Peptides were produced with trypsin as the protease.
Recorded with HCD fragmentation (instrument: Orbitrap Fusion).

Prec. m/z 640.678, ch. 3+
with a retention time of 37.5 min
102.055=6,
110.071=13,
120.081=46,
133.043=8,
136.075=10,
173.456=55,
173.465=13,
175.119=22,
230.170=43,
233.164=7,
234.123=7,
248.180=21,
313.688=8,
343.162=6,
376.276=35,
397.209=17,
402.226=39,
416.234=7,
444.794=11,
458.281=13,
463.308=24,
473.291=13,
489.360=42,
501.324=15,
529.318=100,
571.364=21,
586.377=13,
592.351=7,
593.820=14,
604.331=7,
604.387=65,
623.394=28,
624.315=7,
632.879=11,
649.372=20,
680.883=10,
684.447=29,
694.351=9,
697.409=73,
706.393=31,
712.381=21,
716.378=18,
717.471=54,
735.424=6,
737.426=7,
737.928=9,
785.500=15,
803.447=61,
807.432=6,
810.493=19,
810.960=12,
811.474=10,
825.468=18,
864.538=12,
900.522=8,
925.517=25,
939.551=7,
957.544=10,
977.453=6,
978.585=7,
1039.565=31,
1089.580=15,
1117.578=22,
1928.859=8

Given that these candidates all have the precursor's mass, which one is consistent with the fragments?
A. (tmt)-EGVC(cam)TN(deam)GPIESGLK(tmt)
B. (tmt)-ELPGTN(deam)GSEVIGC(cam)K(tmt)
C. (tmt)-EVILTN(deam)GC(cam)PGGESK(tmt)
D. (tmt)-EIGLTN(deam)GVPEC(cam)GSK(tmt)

C - (tmt)-EVILTN(deam)GC(cam)PGGESK(tmt).

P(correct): 99%
Explained peaks: y6 at 803.447 | whole tag at 230.170 | y6^2+ at 402.226 | y1 at 376.276 | y5 at 706.393 | b4 at 684.447 | y2 at 463.308 | b8 at 1117.578 | b3 at 571.364 | y4 at 649.372 | b5 at 785.500 | a8 at 1089.580 | b2 at 458.281 | b7 at 957.544 | Imm-C(cam) at 133.043 | b6 at 900.522 | y3 at 592.351 | Imm-E at 102.055